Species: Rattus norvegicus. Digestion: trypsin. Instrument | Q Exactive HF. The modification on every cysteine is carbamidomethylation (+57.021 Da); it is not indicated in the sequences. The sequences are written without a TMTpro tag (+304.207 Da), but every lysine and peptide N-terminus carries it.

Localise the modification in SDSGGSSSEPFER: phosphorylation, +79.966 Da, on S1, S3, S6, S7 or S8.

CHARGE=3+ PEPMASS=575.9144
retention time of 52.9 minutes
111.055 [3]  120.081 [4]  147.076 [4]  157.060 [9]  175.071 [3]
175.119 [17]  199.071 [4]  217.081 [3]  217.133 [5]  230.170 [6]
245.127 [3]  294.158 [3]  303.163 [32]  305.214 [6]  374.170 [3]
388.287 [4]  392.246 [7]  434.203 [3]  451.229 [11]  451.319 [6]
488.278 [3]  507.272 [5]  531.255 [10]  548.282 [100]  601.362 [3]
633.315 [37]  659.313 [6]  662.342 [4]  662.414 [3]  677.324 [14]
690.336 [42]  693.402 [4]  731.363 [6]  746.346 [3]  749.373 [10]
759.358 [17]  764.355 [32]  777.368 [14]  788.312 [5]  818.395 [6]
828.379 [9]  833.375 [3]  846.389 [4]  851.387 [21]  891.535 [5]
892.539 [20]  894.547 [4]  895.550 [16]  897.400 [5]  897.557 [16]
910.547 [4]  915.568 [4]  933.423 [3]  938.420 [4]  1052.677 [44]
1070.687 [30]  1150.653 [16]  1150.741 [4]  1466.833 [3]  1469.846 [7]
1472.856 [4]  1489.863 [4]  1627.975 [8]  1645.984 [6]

The modified site is S3, giving SDS[+79.9663]GGSSSEPFER. Supporting ion data: b1 at 392.246 and b2 at 507.272. Fit: S3, not S1. Localization to S3 is in line with b5 at 788.312 and y8 at 938.420; localization to S6 is not. Compatible with b5 at 788.312, y7 at 851.387 and y8 at 938.420: S3. Not compatible: S7.

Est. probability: 0.99
Matched peaks:
* 120.081 = F immonium
* 147.076 = int. SS-CO
* 157.060 = int. SS-H2O
* 175.071 = int. SS
* 175.119 = y1
* 199.071 = int. SE-H2O
* 217.081 = int. SE
* 217.133 = int. PF-CO
* 245.127 = int. PF
* 305.214 = whole tag
* 374.170 = y6-NH3 2+
* 392.246 = b1
* 434.203 = y3-NH3
* 451.229 = y3
* 507.272 = b2
* 531.255 = y4-NH3
* 548.282 = y4
* 633.315 = b4-H3PO4
* 659.313 = y5-H2O
* 677.324 = y5
* 690.336 = b5-H3PO4
* 746.346 = y6-H2O
* 764.355 = y6
* 777.368 = b6-H3PO4
* 788.312 = b5
* 833.375 = y7-H2O
* 851.387 = y7
* 938.420 = y8